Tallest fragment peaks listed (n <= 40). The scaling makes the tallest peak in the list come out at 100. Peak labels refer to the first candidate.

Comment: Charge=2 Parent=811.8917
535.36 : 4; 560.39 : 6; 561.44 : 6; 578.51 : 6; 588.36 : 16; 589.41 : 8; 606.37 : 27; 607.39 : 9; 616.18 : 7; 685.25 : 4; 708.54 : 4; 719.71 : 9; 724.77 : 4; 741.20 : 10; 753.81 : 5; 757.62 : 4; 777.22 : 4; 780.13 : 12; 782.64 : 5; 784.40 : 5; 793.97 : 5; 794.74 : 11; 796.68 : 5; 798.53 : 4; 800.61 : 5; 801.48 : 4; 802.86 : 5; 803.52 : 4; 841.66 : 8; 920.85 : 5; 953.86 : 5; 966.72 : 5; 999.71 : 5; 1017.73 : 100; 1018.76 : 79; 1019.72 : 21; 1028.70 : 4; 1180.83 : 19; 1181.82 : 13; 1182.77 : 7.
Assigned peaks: 1017.73 -> y9 | 1018.76 -> y9+i | 606.37 -> b7 | 1180.83 -> y10 | 588.36 -> b7-H2O | 1181.82 -> y10+i | 741.20 -> y14²⁺ | 607.39 -> b7+i | 800.61 -> b9 | 999.71 -> y9-H2O | 782.64 -> b9-H2O | 920.85 -> y8 | 1028.70 -> b11 | 708.54 -> y6
Peptide: AAN[Deamidated]GGAYPPDLSLM[Oxidation]TK - 80%
Measured neutral mass: 1621.769 Da

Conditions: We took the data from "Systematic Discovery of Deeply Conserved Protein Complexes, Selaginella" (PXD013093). The material is from Selaginella moellendorffii. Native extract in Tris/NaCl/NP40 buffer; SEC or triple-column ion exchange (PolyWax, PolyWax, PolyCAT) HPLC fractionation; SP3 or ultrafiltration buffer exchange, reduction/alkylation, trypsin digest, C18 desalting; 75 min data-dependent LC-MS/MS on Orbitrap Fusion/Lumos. Digestion enzyme: trypsin. The mass spectrometer used for acquisition was Orbitrap Fusion Lumos. Fragment m/z values are accurate only to about 0.5.